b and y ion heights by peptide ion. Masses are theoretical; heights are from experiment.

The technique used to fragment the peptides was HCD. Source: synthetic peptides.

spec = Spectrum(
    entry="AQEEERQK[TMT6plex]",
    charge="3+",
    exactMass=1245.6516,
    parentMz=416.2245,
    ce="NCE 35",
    mz_values=np.array([200.103, 330.721, 376.276, 395.243, 459.764, 504.334, 524.285, 588.315]),
    intensity_values=np.array([17, 26, 41, 47, 35, 22, 100, 13]),
    ion=["b(2)+", "y(3)++", "y(1)+", "y(4)++", "y(5)++", "y(2)+", "y(6)++", "y(7)++"]
)

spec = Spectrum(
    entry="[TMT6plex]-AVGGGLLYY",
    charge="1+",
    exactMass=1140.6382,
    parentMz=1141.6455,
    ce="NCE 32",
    mz_values=np.array([301.207, 345.145, 400.276, 457.297, 514.319, 571.340, 684.424, 797.508, 841.445, 960.572]),
    intensity_values=np.array([33, 2, 34, 15, 15, 49, 100, 91, 1, 36]),
    ion=["b(1)+", "y(2)+", "b(2)+", "b(3)+", "b(4)+", "b(5)+", "b(6)+", "b(7)+", "y(8)+", "b(8)+"]
)

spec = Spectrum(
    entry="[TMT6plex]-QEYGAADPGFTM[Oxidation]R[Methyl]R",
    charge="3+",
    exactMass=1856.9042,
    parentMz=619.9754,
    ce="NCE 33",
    mz_values=np.array([175.119, 358.229, 447.734, 487.271, 650.335, 707.356, 778.393, 849.430, 964.457]),
    intensity_values=np.array([1, 3, 100, 4, 2, 3, 4, 2, 46]),
    ion=["y(1)+", "b(1)+", "y(7)++", "b(2)+", "b(3)+", "b(4)+", "b(5)+", "b(6)+", "b(7)+"]
)

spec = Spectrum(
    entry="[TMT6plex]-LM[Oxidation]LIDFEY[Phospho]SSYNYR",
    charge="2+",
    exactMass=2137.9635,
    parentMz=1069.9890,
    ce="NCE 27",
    mz_values=np.array([175.119, 338.182, 343.254, 452.225, 490.290, 603.374, 615.289, 702.321, 716.458, 831.485, 978.553, 1032.382, 1107.596, 1161.425, 1308.493, 1350.625, 1423.520, 1437.657, 1536.604, 1649.688, 1796.724]),
    intensity_values=np.array([32, 21, 49, 18, 27, 22, 10, 8, 48, 100, 7, 29, 19, 11, 86, 11, 48, 10, 12, 12, 9]),
    ion=["y(1)+", "y(2)+", "b(1)+", "y(3)+", "b(2)+", "b(3)+", "y(4)+", "y(5)+", "b(4)+", "b(5)+", "b(6)+", "y(7)+", "b(7)+", "y(8)+", "y(9)+", "b(8)+", "y(10)+", "b(9)+", "y(11)+", "y(12)+", "y(13)+"]
)

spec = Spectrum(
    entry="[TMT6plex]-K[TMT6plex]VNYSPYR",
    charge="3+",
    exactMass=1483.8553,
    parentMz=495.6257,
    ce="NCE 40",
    mz_values=np.array([175.119, 294.218, 338.182, 343.752, 400.773, 435.235, 482.305, 522.267, 525.821, 587.428, 685.330, 799.373, 898.442]),
    intensity_values=np.array([100, 14, 3, 8, 52, 11, 34, 12, 44, 2, 9, 10, 14]),
    ion=["y(1)+", "b(1)++", "y(2)+", "b(2)++", "b(3)++", "y(3)+", "b(4)++", "y(4)+", "b(5)++", "b(1)+", "y(5)+", "y(6)+", "y(7)+"]
)

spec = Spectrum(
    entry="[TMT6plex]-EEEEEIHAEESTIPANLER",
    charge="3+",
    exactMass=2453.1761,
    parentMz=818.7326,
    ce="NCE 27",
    mz_values=np.array([175.119, 563.267, 598.785, 663.307, 699.378, 727.828, 733.865, 746.341, 771.344, 790.407, 812.462, 821.868, 875.383, 878.410, 913.510, 988.467, 1000.542, 1129.585, 1258.627, 1329.664]),
    intensity_values=np.array([11, 79, 47, 42, 100, 47, 21, 11, 16, 11, 16, 11, 47, 11, 16, 42, 21, 16, 16, 16]),
    ion=["y(1)+", "b(7)++", "b(8)++", "b(9)++", "y(6)+", "b(10)++", "y(13)++", "b(4)+", "b(11)++", "y(14)++", "y(7)+", "b(12)++", "b(5)+", "b(13)++", "y(8)+", "b(6)+", "y(9)+", "y(10)+", "y(11)+", "y(12)+"]
)

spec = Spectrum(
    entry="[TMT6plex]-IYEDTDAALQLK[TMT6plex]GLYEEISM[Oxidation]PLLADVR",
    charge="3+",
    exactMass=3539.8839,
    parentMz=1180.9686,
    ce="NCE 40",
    mz_values=np.array([175.119, 274.187, 343.254, 389.214, 460.251, 506.318, 573.336, 635.360, 686.420, 750.387, 783.472, 851.435, 910.514, 939.025, 966.462, 995.567, 1037.499, 1077.098, 1108.536, 1141.620, 1160.643, 1206.141, 1221.620, 1262.683, 1306.199, 1349.679, 1462.763]),
    intensity_values=np.array([24, 100, 29, 3, 3, 12, 4, 12, 1, 27, 14, 5, 10, 8, 36, 5, 18, 3, 22, 4, 4, 7, 10, 2, 1, 8, 3]),
    ion=["y(1)+", "y(2)+", "b(1)+", "y(3)+", "y(4)+", "b(2)+", "y(5)+", "b(3)+", "y(6)+", "b(4)+", "y(7)+", "b(5)+", "b(12)++", "b(13)++", "b(6)+", "b(14)++", "b(7)+", "b(15)++", "b(8)+", "b(16)++", "y(18)++", "b(17)++", "b(9)+", "b(18)++", "b(19)++", "b(10)+", "b(11)+"]
)

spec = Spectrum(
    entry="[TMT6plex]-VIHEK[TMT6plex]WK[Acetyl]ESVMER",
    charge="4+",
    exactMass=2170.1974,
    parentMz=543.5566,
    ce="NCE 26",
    mz_values=np.array([175.119, 290.194, 304.162, 329.239, 354.716, 355.899, 417.925, 435.202, 442.323, 460.729, 474.627, 517.641, 531.615, 533.345, 534.270, 546.652, 553.769, 579.382, 579.675, 621.302, 623.355, 626.384, 666.369, 711.437, 732.398, 750.345, 775.958, 796.919, 920.451, 1106.530]),
    intensity_values=np.array([17, 25, 3, 3, 22, 33, 16, 19, 13, 6, 100, 76, 7, 36, 12, 27, 15, 9, 11, 38, 4, 10, 10, 5, 24, 42, 5, 22, 11, 6]),
    ion=["y(1)+", "b(3)++", "y(2)+", "b(1)+", "b(4)++", "b(5)+++", "b(6)+++", "y(3)+", "b(2)+", "y(7)++", "b(7)+++", "b(8)+++", "y(10)+++", "b(5)++", "y(4)+", "b(9)+++", "y(8)++", "b(3)+", "b(10)+++", "y(5)+", "b(11)+++", "b(6)++", "b(12)+++", "b(7)++", "y(9)++", "y(6)+", "b(8)++", "y(10)++", "y(7)+", "y(8)+"]
)

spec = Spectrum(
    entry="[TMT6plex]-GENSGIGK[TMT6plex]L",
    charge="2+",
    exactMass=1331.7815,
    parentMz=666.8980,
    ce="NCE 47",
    mz_values=np.array([287.192, 416.234, 489.360, 530.277, 546.381, 601.351, 617.309, 659.465, 674.331, 716.487, 787.415, 803.519, 844.436, 917.562]),
    intensity_values=np.array([78, 88, 23, 60, 76, 2, 52, 10, 100, 18, 22, 11, 19, 6]),
    ion=["b(1)+", "b(2)+", "y(2)+", "b(3)+", "y(3)+", "b(8)++", "b(4)+", "y(4)+", "b(5)+", "y(5)+", "b(6)+", "y(6)+", "b(7)+", "y(7)+"]
)

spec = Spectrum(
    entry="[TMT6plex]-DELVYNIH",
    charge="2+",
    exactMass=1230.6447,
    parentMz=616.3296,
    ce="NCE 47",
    mz_values=np.array([156.077, 269.161, 345.197, 474.240, 587.324, 686.392, 849.456, 963.498]),
    intensity_values=np.array([100, 5, 25, 90, 93, 49, 8, 3]),
    ion=["y(1)+", "y(2)+", "b(1)+", "b(2)+", "b(3)+", "b(4)+", "b(5)+", "b(6)+"]
)

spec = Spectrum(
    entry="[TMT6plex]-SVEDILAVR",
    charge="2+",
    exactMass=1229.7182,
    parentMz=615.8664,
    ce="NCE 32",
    mz_values=np.array([175.119, 274.187, 317.202, 345.224, 416.271, 458.309, 545.313, 571.393, 660.340, 686.420, 773.424, 815.462, 886.508, 914.531, 957.545, 1056.614]),
    intensity_values=np.array([37, 3, 9, 3, 6, 4, 9, 87, 100, 13, 42, 10, 32, 15, 47, 19]),
    ion=["y(1)+", "y(2)+", "b(1)+", "y(3)+", "b(2)+", "y(4)+", "b(3)+", "y(5)+", "b(4)+", "y(6)+", "b(5)+", "y(7)+", "b(6)+", "y(8)+", "b(7)+", "b(8)+"]
)